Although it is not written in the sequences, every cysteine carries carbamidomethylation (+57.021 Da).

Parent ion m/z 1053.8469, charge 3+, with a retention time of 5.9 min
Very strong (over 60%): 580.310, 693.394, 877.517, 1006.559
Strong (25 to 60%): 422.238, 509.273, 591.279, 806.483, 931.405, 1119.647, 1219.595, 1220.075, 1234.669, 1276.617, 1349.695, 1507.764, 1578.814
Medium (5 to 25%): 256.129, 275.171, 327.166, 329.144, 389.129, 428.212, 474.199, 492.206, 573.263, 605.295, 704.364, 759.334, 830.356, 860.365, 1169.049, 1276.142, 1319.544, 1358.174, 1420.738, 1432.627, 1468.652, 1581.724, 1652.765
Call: VSSATYITGDDDKDLASADDIEALIASFGAK (99%)
Mods: none
Formula: C136H215N33O53
Calculated mass: 3158.5143 Da
Mass error: +1.4 ppm
Explained intensity: 77%
Bonds covered: 18 of 30
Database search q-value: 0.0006
Stretches of unproven order: V1-Y6, G9-D14, G29-K31
Explained peaks: [(275.17, "y3 +GAK"), (422.24, "y4 +F"), (509.27, "y5 +S"), (580.31, "y6 +A"), (693.39, "y7 +I"), (806.48, "y8 +L"), (877.52, "y9 +A"), (1006.56, "y10 +E"), (1119.65, "y11 +I"), (1234.67, "y12 +D"), (1349.70, "y13 +D"), (1420.74, "y14 +A"), (1507.76, "y15 +S"), (1578.81, "y16 +A"), (1169.05, "y23^2+"), (1219.60, "y24^2+ +T"), (1276.14, "y25^2+ +I"), (1468.65, "b14"), (1581.72, "b15 +L"), (1652.77, "b16 +A"), (256.13, "b3-H2O"), (327.17, "b4-H2O"), (428.21, "b5-H2O"), (591.28, "b6-H2O"), (704.36, "b7-H2O"), (389.13, "internal-TGDD")]

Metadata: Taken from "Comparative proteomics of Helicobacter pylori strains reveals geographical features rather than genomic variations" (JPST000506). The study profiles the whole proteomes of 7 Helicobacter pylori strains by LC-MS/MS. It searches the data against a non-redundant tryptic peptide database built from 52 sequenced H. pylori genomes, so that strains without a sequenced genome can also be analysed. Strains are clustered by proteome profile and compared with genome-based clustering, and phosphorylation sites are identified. Recorded for this sample: organism: Helicobacter pylori. Proteins were digested with trypsin.